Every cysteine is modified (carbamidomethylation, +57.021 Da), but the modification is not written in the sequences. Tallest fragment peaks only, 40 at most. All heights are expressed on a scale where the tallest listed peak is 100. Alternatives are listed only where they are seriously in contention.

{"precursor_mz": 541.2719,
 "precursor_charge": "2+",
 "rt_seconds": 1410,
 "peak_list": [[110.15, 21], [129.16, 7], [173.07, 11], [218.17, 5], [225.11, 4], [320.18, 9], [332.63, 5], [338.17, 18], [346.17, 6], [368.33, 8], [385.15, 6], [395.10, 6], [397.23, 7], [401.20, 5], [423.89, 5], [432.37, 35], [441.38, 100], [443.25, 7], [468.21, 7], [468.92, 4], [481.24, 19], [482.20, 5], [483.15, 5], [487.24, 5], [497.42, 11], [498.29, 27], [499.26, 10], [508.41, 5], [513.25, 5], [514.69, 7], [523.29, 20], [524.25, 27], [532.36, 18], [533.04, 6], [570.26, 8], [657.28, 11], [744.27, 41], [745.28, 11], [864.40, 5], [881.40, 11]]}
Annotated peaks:
- Imm-H, 110.15
- y1-18, 129.16
- a2, 173.07
- y2, 218.17
- b3-18, 320.18
- b3, 338.17
- y4, 346.17
- a4, 397.23
- y9-18^2+, 432.37
- y9^2+, 441.38
- b10^2+, 468.21
- p-18^2+, 532.36
- y6, 570.26
- y7, 657.28
- y8, 744.27
- y8 13C, 745.28
- y9, 881.40
Suggested sequence: SLHSSSHGAAK
Chance of being right: 99%
Mods: none; Chemical formula: C44H72N16O16; Mass error: -1.8 ppm; Share of listed intensity explained: 61%; Backbone bonds with an ion: 7 of 10; Protein: Cytoskeleton-associated protein 2 (Ckap2, Q3V1H1); Location: 256-266; Measured neutral mass: 1080.529 Da

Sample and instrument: The origin of the sample is Mus musculus. Experimental condition: material: foetal testis; time: embryonic day 16.5; genotype: Spocd1 HA-tagged (Spocd1HA/+); treatment: benzonase; extract: anti-HA immunoprecipitation. Protease used: trypsin. For these measurements the instrument was Orbitrap Fusion Lumos and fragmentation was done by HCD. Fragment masses are of low resolution, good to about 0.5 m/z.